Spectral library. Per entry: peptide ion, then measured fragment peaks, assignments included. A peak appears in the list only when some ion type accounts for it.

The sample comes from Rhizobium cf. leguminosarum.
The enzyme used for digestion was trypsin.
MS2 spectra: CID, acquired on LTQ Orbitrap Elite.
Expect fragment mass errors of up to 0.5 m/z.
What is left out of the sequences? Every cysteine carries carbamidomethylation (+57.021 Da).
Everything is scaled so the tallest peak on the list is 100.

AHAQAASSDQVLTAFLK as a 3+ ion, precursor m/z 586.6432
- 259.99 | 9 "y2"
- 407.04 | 20 "y3"
- 460.16 | 9 "y8(2+) or y4-H2O"
- 478.12 | 17 "y4"
- 484.02 | 47 "b10(2+)"
- 533.60 | 81 "b11(2+)"
- 550.06 | 17 "b6"
- 579.18 | 42 "y5"
- 637.11 | 11 "b7"
- 641.17 | 9 "b13(2+)"
- 676.23 | 22 "b14(2+) or y13(2+)"
- 692.27 | 100 "y6"
- 693.27 | 34 "y6+i"
- 696.20 | 8 "a8"
- 749.69 | 21 "b15(2+)"
- 791.33 | 28 "y7"
- 792.23 | 11 "y7+i"
- 806.28 | 26 "b16(2+)"
- 919.31 | 8 "y8"
- 967.29 | 10 "b10"
Est. probability: 0.99